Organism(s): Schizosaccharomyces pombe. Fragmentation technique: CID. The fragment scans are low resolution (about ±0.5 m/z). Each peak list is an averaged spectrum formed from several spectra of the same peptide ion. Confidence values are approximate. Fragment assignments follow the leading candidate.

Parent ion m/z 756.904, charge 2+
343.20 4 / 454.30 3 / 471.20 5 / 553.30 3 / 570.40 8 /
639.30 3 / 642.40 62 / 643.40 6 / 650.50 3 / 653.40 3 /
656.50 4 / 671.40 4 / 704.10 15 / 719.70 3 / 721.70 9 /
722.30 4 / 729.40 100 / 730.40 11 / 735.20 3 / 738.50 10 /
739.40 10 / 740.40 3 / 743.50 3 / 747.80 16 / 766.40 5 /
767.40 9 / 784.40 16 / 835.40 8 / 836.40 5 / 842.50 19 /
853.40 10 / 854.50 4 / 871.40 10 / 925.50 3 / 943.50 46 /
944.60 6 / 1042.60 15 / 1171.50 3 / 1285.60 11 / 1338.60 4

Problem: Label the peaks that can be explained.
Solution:
- y5, 642.40
- y6, 729.40
- y7, 842.50
- y8, 943.50
- y9, 1042.60
- y10, 1171.50
- y11, 1285.60
- b4, 471.20
- b5, 570.40
- b6, 671.40
- b7, 784.40
- b8, 871.40
- b12, 1338.60
- y8-H2O, 925.50
- b4-NH3, 454.30
- b5-NH3, 553.30
- b6-H2O, 653.40
- b7-H2O, 766.40
- b7-NH3, 767.40
- b8-H2O, 853.40
- parent-H2O++, 747.80
- y6 13C, 730.40
- y8 13C, 944.60

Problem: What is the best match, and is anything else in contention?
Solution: VQNEVTLSPEQLR
Certainty: confident
Competing matches: none